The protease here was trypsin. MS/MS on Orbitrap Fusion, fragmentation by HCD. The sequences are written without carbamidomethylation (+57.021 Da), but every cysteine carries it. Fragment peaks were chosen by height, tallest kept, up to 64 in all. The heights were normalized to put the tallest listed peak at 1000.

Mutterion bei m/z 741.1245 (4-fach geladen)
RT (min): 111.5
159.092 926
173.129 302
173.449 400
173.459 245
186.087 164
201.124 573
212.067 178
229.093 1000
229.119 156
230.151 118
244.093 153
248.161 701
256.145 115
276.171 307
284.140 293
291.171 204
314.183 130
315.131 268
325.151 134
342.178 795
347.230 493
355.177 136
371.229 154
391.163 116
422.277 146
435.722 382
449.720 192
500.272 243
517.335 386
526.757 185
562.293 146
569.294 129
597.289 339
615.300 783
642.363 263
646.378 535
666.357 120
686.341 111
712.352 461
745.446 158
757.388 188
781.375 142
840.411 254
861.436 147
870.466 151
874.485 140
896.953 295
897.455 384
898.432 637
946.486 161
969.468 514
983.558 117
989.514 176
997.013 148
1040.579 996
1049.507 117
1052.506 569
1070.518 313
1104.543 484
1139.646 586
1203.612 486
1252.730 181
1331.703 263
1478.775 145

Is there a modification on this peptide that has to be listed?
No reportable modification.

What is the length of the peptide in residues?
26 residues long.

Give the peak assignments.
| m/z | ion |
|---|---|
| 248.16 | y2 +TK |
| 347.23 | y3 +V |
| 517.34 | y5 +GI |
| 646.38 | y6 +E |
| 745.45 | y7 +V |
| 874.49 | y8 +E |
| 989.51 | y9 +D |
| 1104.54 | y10 +D |
| 1203.61 | y11 +V |
| 1331.70 | y12 +K |
| 666.36 | y12++ |
| 1478.78 | y13 +F |
| 861.44 | y15++ +NE |
| 896.95 | y16++ +A |
| 946.49 | y17++ +V |
| 997.01 | y18++ +T |
| 371.23 | b3 +KLE |
| 500.27 | b4 +E |
| 615.30 | b5 +D |
| 712.35 | b6 +P |
| 898.43 | b7 +W |
| 449.72 | b7++ |
| 969.47 | b8 +A |
| 1070.52 | b9 +T |
| 230.15 | y2-H2O |
| 597.29 | b5-H2O |
| 1052.51 | b9-H2O |
| 526.76 | b9-H2O++ |
| 173.13 | internal TV-CO |
| 186.09 | internal AN |
| 201.12 | internal TV |
| 229.12 | internal EV |
| 244.09 | internal NE |
| 256.15 | internal PW-CO |
| 276.17 | internal FK |
| 284.14 | internal PW |
| 315.13 | internal ANE |
| 355.18 | internal PWA |
| 391.16 | internal NEF |
| 159.09 | imm. W |
| 897.46 | y16++ M+1 |

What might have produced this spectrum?
1. KLEEDPWATVANEFKVDDEVEGIVTK (prob. 99%)